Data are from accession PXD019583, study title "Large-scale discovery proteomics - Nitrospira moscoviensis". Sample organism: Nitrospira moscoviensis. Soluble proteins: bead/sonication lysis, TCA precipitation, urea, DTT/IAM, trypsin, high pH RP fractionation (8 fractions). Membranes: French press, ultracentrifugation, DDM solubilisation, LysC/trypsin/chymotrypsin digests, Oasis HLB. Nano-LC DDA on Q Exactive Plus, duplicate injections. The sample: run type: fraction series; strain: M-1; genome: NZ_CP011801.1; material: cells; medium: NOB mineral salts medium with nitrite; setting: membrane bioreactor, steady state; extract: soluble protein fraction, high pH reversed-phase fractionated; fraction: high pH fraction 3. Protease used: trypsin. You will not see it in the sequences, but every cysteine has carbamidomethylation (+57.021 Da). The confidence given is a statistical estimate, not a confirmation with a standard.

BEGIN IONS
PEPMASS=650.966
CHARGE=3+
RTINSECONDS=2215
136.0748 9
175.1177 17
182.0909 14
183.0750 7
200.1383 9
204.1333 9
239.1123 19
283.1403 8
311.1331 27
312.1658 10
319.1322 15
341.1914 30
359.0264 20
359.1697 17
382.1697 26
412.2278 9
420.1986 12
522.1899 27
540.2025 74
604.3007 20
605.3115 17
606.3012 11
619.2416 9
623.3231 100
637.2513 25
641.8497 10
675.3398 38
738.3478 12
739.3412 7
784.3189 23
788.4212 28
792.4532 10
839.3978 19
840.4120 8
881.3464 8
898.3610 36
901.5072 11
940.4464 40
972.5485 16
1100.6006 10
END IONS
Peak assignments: 204.1333 = y_2, 341.1914 = y_3, 412.2278 = y_4, 623.3231 = y_6, 312.1658 = y_6++, 738.3478 = y_7, 839.3978 = y_8, 420.1986 = y_8++, 940.4464 = y_9, 239.1123 = b_2, 540.2025 = b_5, 637.2513 = b_6, 319.1322 = b_6++, 784.3189 = b_7, 898.3610 = b_8, 606.3012 = y_6-NH3, 522.1899 = b_5-H2O, 619.2416 = b_6-H2O, 881.3464 = b_8-NH3, 283.1403 = int. PNA, 359.1697 = int. PFN
Best candidate: HTGEDPFNITTDPNAHGK
Assignment confidence: 99%
PTMs: none; Elemental formula: C83H123N25O30; Monoisotopic mass: 1949.8868 Da; Intensity explained: 63%; Cleavages seen: 12 of 17